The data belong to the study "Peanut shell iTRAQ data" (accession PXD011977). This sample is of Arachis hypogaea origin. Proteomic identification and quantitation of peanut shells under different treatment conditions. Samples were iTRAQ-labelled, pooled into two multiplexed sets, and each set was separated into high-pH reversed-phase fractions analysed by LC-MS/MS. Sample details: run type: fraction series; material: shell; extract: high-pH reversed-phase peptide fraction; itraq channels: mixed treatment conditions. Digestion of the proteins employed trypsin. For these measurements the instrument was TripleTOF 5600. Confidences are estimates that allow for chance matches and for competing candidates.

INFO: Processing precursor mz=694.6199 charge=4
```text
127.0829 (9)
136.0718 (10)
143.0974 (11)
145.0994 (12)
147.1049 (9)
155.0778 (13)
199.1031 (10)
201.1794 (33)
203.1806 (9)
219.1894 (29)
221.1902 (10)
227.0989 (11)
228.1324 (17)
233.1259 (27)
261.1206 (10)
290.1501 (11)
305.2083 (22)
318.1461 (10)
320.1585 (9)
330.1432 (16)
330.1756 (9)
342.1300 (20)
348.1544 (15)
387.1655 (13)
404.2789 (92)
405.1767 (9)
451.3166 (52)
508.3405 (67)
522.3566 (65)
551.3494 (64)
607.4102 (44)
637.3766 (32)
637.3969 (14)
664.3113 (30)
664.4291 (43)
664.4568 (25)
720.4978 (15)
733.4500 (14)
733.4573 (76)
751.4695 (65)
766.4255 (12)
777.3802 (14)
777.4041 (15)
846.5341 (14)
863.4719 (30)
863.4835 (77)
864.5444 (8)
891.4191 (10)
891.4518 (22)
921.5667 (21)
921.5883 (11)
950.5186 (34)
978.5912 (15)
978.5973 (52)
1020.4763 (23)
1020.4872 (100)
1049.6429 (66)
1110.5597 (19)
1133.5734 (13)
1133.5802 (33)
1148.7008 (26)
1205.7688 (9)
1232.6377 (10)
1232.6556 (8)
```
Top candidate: [iTRAQ8plex]-VFLSLGGAVGPYSLC[Carbamidomethyl]SPEDAK[iTRAQ8plex] 99%
Modifications: an iTRAQ 8-plex tag on the N-terminus, carbamidomethylation on C15 and an iTRAQ 8-plex tag on K21 | Molecular formula: C111[13C]14H199N29[15N]2O37S | Calculated monoisotopic mass: 2774.4774 Da | Precursor mass error: -9.7 ppm | Backbone bonds with an ion: 16 of 20 | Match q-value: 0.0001 | Protein match: Acidic endochitinase (DS421_19g668200, A0A6B9VCC1) | Position in protein: 102-122 | Measured neutral mass: 2774.450 Da | Residues whose order the peaks leave open: G10-L14
Annotation:
internal LGG: 228.1324
internal GPY: 318.1461
internal PYS-18: 330.1432
internal PED: 342.1300
internal PYS: 348.1544
b1: 404.2789
internal GPYS: 405.1767
y1: 451.3166
y2: 522.3566
b2: 551.3494
y3: 637.3766
b3: 664.4291
b4-18: 733.4573
b4: 751.4695
y4: 766.4255
y11-17^2: 777.3802
b5-18: 846.5341
y5: 863.4719
b5: 864.5444
b6: 921.5667
y6: 950.5186
b7: 978.5912
b8: 1049.6429
y7: 1110.5597
b9: 1148.7008
Further peaks fit a co-eluting peptide: [iTRAQ8plex]-EDDLNEIVQLVGK[iTRAQ8plex] (3+, m/z 694.06): y2 508.3405, y3 607.4102, b3 664.3113, b6 1020.4763, b8 1232.6377